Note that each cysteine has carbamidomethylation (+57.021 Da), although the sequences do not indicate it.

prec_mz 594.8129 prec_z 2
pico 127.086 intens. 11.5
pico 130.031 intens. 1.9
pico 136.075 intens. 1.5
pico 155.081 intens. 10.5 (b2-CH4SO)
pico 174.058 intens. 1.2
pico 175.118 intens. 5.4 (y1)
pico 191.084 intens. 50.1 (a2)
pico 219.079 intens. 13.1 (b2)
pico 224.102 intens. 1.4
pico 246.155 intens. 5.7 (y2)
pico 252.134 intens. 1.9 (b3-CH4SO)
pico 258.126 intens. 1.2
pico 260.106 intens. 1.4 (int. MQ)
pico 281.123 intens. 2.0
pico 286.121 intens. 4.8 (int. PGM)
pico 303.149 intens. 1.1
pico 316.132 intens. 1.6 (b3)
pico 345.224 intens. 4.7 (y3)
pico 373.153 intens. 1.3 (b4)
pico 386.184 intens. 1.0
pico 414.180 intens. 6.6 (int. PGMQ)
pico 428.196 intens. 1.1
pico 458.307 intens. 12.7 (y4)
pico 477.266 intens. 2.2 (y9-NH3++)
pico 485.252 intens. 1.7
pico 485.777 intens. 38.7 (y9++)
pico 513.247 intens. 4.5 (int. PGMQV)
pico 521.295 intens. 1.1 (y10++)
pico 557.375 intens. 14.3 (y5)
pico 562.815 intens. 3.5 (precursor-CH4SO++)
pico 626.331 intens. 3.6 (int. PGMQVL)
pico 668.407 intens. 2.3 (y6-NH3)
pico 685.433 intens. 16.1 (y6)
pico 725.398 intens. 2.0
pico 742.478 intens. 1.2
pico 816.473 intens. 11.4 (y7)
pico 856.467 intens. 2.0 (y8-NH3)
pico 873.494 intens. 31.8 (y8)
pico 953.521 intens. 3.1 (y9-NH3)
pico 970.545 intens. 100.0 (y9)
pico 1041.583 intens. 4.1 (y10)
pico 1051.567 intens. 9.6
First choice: M(ox)APGMQVLVAR
Probability: 99%
Modifications: oxidation on M1 | Elemental formula: C50H89N15O14S2 | Calculated mass: 1187.6155 Da | Error: -3.6 ppm | Explained intensity: 90% | Protein match: beta-N-acetylhexosaminidase (Fjoh_4819, A5FAE4) | Position in protein: 627-637 | Order not shown by the fragments: none

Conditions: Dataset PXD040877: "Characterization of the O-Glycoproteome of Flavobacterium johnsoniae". The biological material was derived from Flavobacterium johnsoniae UW101. Conditions of this sample: strain: UW101; extract: SDS-PAGE gel bands, trypsin digest. Proteins were subjected to digestion with trypsin. The experiment used Orbitrap Fusion Lumos as its mass spectrometer.